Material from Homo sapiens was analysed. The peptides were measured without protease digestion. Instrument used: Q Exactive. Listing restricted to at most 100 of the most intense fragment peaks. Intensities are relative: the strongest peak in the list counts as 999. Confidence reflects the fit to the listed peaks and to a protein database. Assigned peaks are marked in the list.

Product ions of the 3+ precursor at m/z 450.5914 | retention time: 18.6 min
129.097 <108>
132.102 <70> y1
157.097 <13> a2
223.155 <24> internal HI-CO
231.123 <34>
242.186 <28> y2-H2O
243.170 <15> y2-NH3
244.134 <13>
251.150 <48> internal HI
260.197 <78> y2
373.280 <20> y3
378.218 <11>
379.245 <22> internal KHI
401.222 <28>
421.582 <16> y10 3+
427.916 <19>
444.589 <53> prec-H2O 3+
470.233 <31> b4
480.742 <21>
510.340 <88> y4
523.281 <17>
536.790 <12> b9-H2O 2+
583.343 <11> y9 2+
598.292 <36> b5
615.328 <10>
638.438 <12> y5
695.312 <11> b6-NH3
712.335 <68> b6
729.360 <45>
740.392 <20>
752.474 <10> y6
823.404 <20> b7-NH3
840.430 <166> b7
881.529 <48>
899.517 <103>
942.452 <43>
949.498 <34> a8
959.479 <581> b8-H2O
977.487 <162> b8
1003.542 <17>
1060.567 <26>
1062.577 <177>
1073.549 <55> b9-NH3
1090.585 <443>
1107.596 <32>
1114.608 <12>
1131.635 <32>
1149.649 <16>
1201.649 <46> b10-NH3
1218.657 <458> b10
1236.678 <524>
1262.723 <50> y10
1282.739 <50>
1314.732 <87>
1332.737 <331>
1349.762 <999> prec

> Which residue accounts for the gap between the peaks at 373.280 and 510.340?
Observed 137.060, residue mass 137.059, matched to histidine (H).

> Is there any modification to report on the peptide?
No, none to report.

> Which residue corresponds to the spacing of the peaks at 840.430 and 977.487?
The residue matching the gap of 137.057 is histidine (H), residue mass 137.059.

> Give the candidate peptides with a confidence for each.
SPREQNKHIKL [firm, 99%]